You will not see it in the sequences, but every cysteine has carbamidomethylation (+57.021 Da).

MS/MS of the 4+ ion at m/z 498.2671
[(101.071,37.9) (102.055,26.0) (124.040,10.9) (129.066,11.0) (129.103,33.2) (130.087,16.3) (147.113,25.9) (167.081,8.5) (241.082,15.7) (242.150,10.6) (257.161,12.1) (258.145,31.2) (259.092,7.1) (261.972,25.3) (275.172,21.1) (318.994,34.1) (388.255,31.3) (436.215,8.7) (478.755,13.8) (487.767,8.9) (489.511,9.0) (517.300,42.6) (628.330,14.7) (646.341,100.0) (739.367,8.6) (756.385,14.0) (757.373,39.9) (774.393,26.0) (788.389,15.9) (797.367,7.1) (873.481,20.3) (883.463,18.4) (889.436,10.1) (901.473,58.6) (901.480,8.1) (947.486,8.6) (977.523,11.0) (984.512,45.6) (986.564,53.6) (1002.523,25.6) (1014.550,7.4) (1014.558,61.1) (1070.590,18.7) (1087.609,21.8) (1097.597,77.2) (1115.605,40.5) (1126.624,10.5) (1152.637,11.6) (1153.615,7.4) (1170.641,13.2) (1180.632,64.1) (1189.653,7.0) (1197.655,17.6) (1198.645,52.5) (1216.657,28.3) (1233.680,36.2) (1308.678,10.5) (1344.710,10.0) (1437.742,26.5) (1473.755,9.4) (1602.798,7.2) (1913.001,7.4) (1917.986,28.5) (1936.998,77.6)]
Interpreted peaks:
ion	m/z
y(1)	147.113
y(2)	275.172
y(3)	388.255
y(4)	517.300
y(5)	646.341
y(6)	774.393
b(7)	788.389
b(8)	901.473
b(9)	1014.558
b(10)	1115.605
b(11)	1216.657
b(12)	1344.710
b(13)	1473.755
b(14)	1602.798
y(1)-H2O	129.103
y(1)-NH3	130.087
y(2)-H2O	257.161
y(2)-NH3	258.145
y(5)-H2O	628.330
y(6)-H2O	756.385
y(6)-NH3	757.373
b(8)-H2O	883.463
b(10)-H2O	1097.597
b(11)-H2O	1198.645
a(8)	873.481
a(9)	986.564
a(10)	1087.609
int(EE-H2O)	241.082
int(LQ)	242.150
int(EE)	259.092
Imm-Q	101.071
Imm-E	102.055
Hits:
  SGTRKEELLTTQEELQK, 99%
Theoretical neutral mass: 1989.0378 Da
Intensity explained: 62%
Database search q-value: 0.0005
From protein: Transcription termination factor Rho (rho, P0AG32)
Measured neutral mass: 1989.039 Da
Order not fixed by the main ion series: S1-E7

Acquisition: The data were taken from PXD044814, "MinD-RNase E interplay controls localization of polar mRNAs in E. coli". Sample species: Escherichia coli. Experimental condition: strain: chi1488 (minicell-producing); material: minicells (cell poles); extract: anti-GFP pull-down of MS2-GFP-bound RNA, on-bead tryptic digest. The proteins were cleaved with trypsin. Instrument used: Q Exactive Plus. Processing: isotope clusters collapsed and converted to charge 1; other peaks left as measured.